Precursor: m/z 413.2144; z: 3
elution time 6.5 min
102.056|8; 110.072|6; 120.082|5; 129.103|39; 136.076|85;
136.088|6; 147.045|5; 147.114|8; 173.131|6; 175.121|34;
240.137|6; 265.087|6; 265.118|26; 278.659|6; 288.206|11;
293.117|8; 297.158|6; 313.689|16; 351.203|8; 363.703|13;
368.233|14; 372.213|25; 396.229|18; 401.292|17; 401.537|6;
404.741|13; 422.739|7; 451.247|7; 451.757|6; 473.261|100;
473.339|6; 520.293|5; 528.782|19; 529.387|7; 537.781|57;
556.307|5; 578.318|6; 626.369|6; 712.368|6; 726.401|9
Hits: {"YETTPSRVER": "firm, 99%"}
Calculated monoisotopic mass: 1236.6099 Da
Error: +9.3 ppm
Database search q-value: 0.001
Measured neutral mass: 1236.621 Da
Order not fixed by the main ion series: P5-E9
Annotation: y8++ = 473.261; immonium Y = 136.076; y9++ = 537.781; y1 = 175.121; a2 = 265.118; y6++ = 372.213; y9-H2O++ = 528.782; y6-NH3++ = 363.703; y6-NH3 = 726.401; b2 = 293.117; immonium E = 102.056; y7++ = 422.739

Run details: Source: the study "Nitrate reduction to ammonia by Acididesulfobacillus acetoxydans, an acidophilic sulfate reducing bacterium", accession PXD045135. The sample was taken from Acididesulfobacillus acetoxydans. Recorded for this sample: strain: DSM 29876; material: cells; medium: anoxic basal medium with glycerol and yeast extract; time: mid-exponential phase; treatment: nitrate as electron acceptor (20 mM nitrate). The protease here was trypsin. Data were collected with HCD fragmentation on Orbitrap Exploris 480.